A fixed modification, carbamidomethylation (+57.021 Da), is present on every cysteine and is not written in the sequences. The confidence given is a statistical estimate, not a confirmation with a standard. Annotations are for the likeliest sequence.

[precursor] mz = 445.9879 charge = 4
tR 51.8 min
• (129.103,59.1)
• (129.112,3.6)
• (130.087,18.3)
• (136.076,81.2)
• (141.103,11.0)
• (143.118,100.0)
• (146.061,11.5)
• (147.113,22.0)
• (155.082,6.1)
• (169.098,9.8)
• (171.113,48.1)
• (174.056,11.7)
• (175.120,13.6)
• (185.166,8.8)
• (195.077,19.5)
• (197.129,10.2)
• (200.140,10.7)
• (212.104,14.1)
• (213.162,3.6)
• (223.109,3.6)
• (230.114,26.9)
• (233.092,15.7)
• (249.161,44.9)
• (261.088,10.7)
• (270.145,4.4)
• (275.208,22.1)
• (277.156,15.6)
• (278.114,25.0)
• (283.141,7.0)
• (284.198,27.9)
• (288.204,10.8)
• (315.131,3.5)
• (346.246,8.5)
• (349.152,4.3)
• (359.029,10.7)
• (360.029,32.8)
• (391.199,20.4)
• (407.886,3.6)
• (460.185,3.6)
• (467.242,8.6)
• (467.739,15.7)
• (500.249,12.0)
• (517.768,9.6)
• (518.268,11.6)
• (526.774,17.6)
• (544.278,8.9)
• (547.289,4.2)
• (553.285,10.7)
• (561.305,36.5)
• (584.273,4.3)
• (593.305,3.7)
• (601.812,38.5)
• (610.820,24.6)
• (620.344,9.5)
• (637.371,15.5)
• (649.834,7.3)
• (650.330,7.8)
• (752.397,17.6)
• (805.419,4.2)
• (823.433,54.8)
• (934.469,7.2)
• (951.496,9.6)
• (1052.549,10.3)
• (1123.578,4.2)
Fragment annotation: a2+ 143.118; imm Y 136.076; y1-H2O+ 129.103; y7+ 823.433; b2+ 171.113; internal IY-CO 249.161; y11-H2O++ 601.812; b5+ 561.305; b3+ 284.198; internal TQ 230.114; internal YN 278.114; y11++ 610.820; y2+ 275.208; y1+ 147.113; internal IYN 391.199; y1-NH3+ 130.087; y9++ 526.774; y6+ 752.397; y8-NH3++ 467.739; internal IY 277.156; y5+ 637.371; internal NP 212.104; y9-H2O++ M+1 518.268; internal PA-CO 141.103; internal AK 200.140; y10-H2O++ 553.285; y9+ 1052.549; internal PA 169.098; y9-H2O++ 517.768; y8+ 951.496; y5-NH3+ 620.344; b5-NH3+ 544.278; internal VI-CO 185.166; y8-H2O++ 467.242; y3+ 346.246; y8-NH3+ 934.469; internal NPA 283.141; internal PAT 270.145; internal PATQAD 584.273; y7-H2O+ 805.419; y10+ 1123.578; internal VI 213.162; internal QAD 315.131
Best hit: AVIYNPATQADW(kyn)TAKK (prob. 90%)
Modified residues: oxidation to kynurenine on W12
Monoisotopic mass: 1779.9155 Da
Measured neutral mass: 1779.922 Da

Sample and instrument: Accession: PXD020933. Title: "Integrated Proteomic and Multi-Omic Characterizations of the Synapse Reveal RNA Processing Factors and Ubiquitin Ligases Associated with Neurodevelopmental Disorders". Species in the dataset: Homo sapiens and Mus musculus. The study maps the composition of the excitatory synapse by proteomics of postsynaptic density (PSD) preparations from human iPSC-derived induced neurons and third-trimester fetal human cortex. It also maps the interactors of the neurodevelopmental disorder proteins CUL3 and DDX3X by immunoprecipitation from adult mouse cortex, with IgG as control. Sample details: material: cortex; genotype: wild type; treatment: immunoprecipitation with anti-CUL3; time: adult; extract: immunoprecipitate. Proteolytic enzyme: trypsin. Mass spectrometer Q Exactive, fragmentation HCD.